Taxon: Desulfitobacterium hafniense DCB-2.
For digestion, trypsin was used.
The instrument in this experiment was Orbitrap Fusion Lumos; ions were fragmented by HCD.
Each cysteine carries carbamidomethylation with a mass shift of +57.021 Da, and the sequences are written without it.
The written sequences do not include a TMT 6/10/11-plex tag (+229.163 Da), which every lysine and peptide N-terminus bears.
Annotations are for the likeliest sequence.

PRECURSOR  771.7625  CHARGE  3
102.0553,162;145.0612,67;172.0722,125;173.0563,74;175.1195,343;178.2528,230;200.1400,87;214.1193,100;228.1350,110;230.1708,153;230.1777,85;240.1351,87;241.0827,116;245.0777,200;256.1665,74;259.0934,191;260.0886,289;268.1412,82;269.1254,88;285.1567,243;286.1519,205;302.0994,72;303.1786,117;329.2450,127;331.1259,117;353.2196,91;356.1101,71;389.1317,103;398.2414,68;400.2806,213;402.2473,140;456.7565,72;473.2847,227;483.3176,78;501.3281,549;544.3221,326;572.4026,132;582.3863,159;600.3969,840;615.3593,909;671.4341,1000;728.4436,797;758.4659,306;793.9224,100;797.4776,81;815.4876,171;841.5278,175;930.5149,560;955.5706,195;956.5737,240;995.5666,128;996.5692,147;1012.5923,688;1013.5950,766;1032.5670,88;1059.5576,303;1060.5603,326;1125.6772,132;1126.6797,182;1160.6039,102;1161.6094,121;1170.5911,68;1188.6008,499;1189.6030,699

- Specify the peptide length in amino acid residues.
  Number of residues: 21.

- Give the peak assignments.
  imm. E (102.06), int. SG (145.06), int. GN (172.07), int. GD (173.06), y1 (175.12), int. NL-CO (200.14), int. AAA (214.12), int. NL (228.14), tag ion (230.17), int. EE-H2O (241.08), int. DE (245.08), int. IAA (256.17), int. EE (259.09), int. SGD (260.09), int. IGN (285.16), y2-NH3 (286.15), int. GDE (302.10), y2 (303.18), int. ASGD (331.13), int. SGDE (389.13), int. IGNL (398.24), b2 (400.28), y3 (402.25), y4 (473.28), b3-H2O (483.32), b3 (501.33), y5 (544.32), a4 (572.40), b4-H2O (582.39), b4 (600.40), y6 (615.36), b5 (671.43), y7 (728.44), b6 (758.47), b7-H2O (797.48), b7 (815.49), y8 (841.53), b8 (930.51), y9 (955.57), y10-NH3 (995.57), y10-NH3+i (996.57), y10 (1012.59), y10+i (1013.60), b9 (1059.56), b9+i (1060.56), y11 (1125.68), y11+i (1126.68), a10 (1160.60), a10+i (1161.61), b10-H2O (1170.59), b10 (1188.60), b10+i (1189.60)

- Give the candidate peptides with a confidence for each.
  1) VATVASGDEEIGNLIAAAVQR (prob. 0.99)

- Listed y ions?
  y1, y2, y3, y4, y5, y6, y7, y8, y9, y10 and y11.

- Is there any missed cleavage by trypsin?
  It has none.

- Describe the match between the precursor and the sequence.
  By calculation the m/z is 771.7586, which means an error of +5.1 ppm.